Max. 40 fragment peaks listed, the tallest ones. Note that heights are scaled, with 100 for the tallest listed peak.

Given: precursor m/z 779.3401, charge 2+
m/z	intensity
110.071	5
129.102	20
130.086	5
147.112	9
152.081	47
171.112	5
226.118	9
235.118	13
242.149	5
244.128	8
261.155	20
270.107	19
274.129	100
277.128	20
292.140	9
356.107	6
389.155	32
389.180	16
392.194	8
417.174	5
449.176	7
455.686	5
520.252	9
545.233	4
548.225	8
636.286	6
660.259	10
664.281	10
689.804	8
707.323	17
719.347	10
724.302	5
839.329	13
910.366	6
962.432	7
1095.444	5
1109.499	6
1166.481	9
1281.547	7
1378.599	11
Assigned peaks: H immonium (110.071), y_1-H2O (129.102), y_1-NH3 (130.086), y_1 (147.112), a_1 (152.081), y_2-NH3 (244.128), y_2 (261.155), internal-PGD (270.107), b_2 (277.128), y_3 (392.194), internal-PGDF (417.174), b_4 (449.176), b_9²⁺ (455.686), y_5 (520.252), internal-PGDFGA (545.233), b_11²⁺ (548.225), y_14²⁺ (689.804), y_7 (719.347), b_7 (724.302), b_8 (839.329), b_9 (910.366), y_10 (962.432), b_11 (1095.444), y_11 (1109.499), b_12 (1166.481), y_13 (1281.547), y_14 (1378.599)
Proposed peptide: (ac)-HPGDFGADAQGAMNK
Match confidence: confident
Theoretical neutral mass: 1556.6678 Da
Share of listed intensity explained: 55%
Bond coverage: 12 of 14
Protein: Myoglobin (MB, P02144)
Residues: 120-134
Organism: Homo sapiens
Observed mass: 1556.666 Da

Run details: Derived from Homo sapiens. Recorded for this sample: clinical group: histologically normal; time: adult; material: heart; extract: SDS-PAGE gel protein fractionation; method: gel fractionation, LTQ Orbitrap Elite; fraction: 19. Enzyme: trypsin. Fragmentation mode: HCD.